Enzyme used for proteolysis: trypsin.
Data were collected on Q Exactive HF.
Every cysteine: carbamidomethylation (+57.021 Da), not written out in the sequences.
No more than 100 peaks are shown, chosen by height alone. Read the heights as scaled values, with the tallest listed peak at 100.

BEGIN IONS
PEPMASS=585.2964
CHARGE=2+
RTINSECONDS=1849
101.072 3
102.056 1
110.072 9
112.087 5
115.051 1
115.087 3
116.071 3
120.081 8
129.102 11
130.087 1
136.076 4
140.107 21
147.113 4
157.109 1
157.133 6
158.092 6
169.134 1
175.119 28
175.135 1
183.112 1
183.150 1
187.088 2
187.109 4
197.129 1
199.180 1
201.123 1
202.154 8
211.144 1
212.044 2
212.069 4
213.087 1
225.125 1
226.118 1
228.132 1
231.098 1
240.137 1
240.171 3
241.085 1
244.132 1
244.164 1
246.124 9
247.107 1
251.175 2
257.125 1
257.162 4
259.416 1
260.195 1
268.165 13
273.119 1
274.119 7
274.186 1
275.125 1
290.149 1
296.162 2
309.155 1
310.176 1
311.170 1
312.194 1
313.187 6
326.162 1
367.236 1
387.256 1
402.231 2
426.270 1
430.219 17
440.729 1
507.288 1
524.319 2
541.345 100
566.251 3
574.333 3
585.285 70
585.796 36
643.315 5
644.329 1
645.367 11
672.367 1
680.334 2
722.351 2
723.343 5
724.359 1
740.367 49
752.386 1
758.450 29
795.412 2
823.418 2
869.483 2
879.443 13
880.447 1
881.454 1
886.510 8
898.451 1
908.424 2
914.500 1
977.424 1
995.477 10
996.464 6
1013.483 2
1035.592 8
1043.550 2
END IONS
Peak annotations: 175.119 [y1] | 290.149 [y2] | 643.315 [y6] | 740.367 [y7] | 274.119 [b2] | 430.219 [b3] | 752.386 [b6] | 823.418 [b7] | 440.729 [b8++] | 995.477 [b9] | 157.109 [y1-H2O] | 158.092 [y1-NH3] | 273.119 [y2-NH3] | 722.351 [y7-H2O] | 723.343 [y7-NH3] | 879.443 [y8-NH3] | 246.124 [a2] | 257.125 [int QAG] | 101.072 [immonium Q] | 112.087 [immonium R-NH3] | 880.447 [y8-NH3 iso1] | 881.454 [y8-NH3 iso2]
Match: SWRPPQAGDR 0.99
Mods: none
Theoretical neutral mass: 1168.5738 Da
Precursor mass error: +3.8 ppm
Intensity explained: 27%
Backbone bonds with an ion: 7 of 9
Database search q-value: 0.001
Protein match: DNA-directed RNA polymerases I, II, and III subunit RPABC3 (RPB8, P20436)
Protein's organism: Saccharomyces cerevisiae
Neutral mass: 1168.578 Da